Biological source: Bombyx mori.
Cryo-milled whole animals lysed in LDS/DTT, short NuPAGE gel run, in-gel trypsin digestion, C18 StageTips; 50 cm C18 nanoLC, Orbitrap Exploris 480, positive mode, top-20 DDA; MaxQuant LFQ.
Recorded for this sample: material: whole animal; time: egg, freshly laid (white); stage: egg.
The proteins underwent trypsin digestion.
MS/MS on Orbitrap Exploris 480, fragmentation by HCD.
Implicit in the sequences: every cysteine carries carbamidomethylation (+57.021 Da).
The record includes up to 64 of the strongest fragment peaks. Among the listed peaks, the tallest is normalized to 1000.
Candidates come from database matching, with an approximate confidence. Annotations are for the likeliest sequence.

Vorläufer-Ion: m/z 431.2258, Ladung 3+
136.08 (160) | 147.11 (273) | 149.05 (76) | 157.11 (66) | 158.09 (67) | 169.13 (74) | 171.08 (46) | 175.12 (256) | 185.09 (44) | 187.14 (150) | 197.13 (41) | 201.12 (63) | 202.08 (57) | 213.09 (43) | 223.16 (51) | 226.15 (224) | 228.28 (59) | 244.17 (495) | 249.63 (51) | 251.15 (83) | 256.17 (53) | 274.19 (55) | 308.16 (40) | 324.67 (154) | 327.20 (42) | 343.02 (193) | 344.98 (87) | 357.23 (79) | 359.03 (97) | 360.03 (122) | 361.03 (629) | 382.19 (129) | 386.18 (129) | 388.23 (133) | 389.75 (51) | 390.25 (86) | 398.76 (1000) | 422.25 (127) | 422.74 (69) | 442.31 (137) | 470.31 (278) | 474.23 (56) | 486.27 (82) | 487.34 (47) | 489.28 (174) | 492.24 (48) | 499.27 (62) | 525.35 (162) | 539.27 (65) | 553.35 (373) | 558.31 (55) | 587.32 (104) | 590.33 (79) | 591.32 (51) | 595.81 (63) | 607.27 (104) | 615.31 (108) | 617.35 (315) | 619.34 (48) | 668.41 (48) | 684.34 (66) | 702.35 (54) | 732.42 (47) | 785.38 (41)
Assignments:
| m/z | ion |
|---|---|
| 157.11 | y1-H2O+ |
| 158.09 | y1-NH3+ |
| 175.12 | y1+ |
| 187.14 | a2+ |
| 197.13 | b2-H2O+ |
| 274.19 | y2+ |
| 308.16 | b5++ |
| 388.23 | y3+ |
| 486.27 | b4+ |
| 489.28 | y4+ |
| 539.27 | y9++ |
| 587.32 | a5+ |
| 590.33 | y5+ |
| 595.81 | y10++ |
| 615.31 | b5+ |
| 684.34 | b6-H2O+ |
| 702.35 | b6+ |
| 785.38 | b7-H2O+ |
Top hit: TLRDESTTNVR (prob. 99%)
Mods: none; Precursor mass error: +2.1 ppm; Protein: Eukaryotic translation initiation factor 2A (A0A8R2AJV1); Organism: Bombyx mori; Stretches of unproven order: R3-D4